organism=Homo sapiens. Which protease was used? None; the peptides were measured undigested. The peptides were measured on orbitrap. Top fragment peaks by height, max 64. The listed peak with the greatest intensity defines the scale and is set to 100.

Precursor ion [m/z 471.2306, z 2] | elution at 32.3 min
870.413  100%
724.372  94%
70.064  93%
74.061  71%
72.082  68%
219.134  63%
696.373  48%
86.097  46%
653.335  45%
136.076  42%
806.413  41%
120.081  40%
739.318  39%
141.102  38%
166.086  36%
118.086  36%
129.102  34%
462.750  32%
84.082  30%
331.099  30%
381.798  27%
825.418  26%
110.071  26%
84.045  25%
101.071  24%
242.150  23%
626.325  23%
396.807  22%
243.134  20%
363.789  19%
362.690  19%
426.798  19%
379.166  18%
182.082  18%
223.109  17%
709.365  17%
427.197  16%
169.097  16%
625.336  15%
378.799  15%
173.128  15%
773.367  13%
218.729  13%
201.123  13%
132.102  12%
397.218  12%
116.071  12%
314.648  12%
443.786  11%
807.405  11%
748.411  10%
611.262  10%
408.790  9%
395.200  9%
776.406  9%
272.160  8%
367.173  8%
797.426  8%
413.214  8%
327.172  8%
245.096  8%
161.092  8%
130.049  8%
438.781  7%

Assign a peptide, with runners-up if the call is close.
APM(+15.99)SAAHQL, 0.99

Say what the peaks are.
70.064 (immonium P); 84.045 (immonium Q-NH3); 86.097 (immonium L/I); 101.071 (immonium Q); 110.071 (immonium H); 132.102 (y1); 141.102 (a2); 169.097 (b2); 242.150 (y2-H2O); 243.134 (y2-NH3); 367.173 (int SAAH); 397.218 (y3); 427.197 (y8-NH3^2+); 611.262 (int PM(+15.99)SAAH); 626.325 (y6); 709.365 (y7-CH4SO); 773.367 (y7); 806.413 (y8-CH4SO); 870.413 (y8)

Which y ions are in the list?
y1, y3, y6, y7 and y8.

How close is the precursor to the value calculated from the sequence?
The mass error is +3.2 ppm, as the calculated m/z is 471.2291.

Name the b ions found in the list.
b2.